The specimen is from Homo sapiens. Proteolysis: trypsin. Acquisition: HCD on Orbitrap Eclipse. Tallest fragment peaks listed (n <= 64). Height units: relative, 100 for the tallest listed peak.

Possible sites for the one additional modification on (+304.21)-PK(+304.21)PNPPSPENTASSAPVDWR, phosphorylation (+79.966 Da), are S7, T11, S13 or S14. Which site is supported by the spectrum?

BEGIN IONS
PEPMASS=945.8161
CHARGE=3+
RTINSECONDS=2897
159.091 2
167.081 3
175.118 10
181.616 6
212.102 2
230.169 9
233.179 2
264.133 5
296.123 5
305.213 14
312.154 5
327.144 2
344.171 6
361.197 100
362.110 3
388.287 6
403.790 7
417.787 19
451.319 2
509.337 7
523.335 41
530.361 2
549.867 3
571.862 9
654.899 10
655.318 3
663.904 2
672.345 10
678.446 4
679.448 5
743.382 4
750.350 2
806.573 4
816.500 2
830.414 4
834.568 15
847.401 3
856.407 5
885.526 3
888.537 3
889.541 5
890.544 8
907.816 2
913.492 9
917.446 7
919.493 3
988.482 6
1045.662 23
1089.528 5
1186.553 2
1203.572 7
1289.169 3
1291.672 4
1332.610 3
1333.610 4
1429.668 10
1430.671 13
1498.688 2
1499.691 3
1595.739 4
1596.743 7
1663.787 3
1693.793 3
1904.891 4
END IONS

Putting the modification on S7 matches y10 at 1089.528, y11 at 1203.572 and y13 at 1429.668; putting it on T11 does not. What is seen for y8 at 917.446, y11 at 1203.572 and y13 at 1429.668 fits S7 and does not fit S13. S7 accounts for y8 at 917.446, y11 at 1203.572 and y13 at 1429.668, which S14 cannot do. The modification is assigned to S7: (+304.21)-PK(+304.21)PNPPS(+79.97)PENTASSAPVDWR.

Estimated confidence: 0.99
Ion assignments: 159.091 -> W immonium; 175.118 -> y1; 212.102 -> int(PN); 305.213 -> whole tag; 312.154 -> int(PVD); 344.171 -> y2-NH3; 361.197 -> y2; 362.110 -> int(PPS(+79.97)); 417.787 -> b2^2+; 523.335 -> b4^2+; 530.361 -> int(K(+304.21)P); 571.862 -> b5^2+; 654.899 -> b7-H3PO4^2+; 655.318 -> y5-NH3; 672.345 -> y5; 743.382 -> y6; 806.573 -> a2; 830.414 -> y7; 834.568 -> b2; 917.446 -> y8; 988.482 -> y9; 1045.662 -> b4; 1089.528 -> y10; 1186.553 -> y11-NH3; 1203.572 -> y11; 1332.610 -> y12; 1333.610 -> y12 isotope; 1429.668 -> y13; 1430.671 -> y13 isotope; 1498.688 -> y14-H3PO4; 1499.691 -> y14-H3PO4 isotope; 1595.739 -> y15-H3PO4; 1596.743 -> y15-H3PO4 isotope